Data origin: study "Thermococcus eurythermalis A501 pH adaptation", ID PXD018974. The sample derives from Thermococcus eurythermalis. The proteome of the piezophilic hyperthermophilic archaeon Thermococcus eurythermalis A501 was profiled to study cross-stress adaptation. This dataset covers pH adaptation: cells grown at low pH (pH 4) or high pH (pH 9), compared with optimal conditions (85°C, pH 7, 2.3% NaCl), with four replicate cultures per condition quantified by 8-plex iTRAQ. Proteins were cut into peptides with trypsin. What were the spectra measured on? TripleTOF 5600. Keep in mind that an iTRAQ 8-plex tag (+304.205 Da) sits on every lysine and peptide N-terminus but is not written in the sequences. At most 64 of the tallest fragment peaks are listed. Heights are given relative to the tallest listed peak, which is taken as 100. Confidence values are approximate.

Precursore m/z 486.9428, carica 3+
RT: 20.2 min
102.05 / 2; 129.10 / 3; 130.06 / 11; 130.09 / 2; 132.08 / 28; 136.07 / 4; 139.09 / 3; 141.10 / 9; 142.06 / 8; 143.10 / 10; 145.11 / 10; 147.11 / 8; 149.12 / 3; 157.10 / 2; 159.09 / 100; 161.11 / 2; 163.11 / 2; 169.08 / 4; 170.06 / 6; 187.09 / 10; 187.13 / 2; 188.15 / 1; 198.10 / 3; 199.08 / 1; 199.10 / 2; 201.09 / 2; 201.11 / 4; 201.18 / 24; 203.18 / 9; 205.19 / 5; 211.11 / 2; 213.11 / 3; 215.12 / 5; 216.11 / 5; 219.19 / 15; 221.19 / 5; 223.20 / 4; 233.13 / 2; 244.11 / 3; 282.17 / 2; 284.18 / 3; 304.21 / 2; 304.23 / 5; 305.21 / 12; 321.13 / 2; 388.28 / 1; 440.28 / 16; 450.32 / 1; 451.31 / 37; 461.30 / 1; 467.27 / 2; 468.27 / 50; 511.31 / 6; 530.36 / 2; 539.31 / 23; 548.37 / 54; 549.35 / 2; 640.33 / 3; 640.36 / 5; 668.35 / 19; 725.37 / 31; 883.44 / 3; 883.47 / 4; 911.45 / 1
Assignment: YAEGWPK (99%)
Modifications: only the fixed ones
Chemical formula: C55[13C]14H103N15[15N]2O17
Monoisotopic mass: 1457.8128 Da
Intensity explained: 62%
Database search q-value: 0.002
Species: Thermococcus eurythermalis
Order taken from the database: none
Peak assignments: 451.31 y1; 548.37 y2; 468.27 b1; 539.31 b2; 668.35 b3; 725.37 b4; 911.45 b5; 530.36 y2-H2O; 440.28 a1; 511.31 a2; 640.36 a3; 883.47 a5; 201.09 internal-AE; 216.11 internal-GW-CO; 244.11 internal-GW; 102.05 imm. E; 136.07 imm. Y; 159.09 imm. W; 305.21 whole tag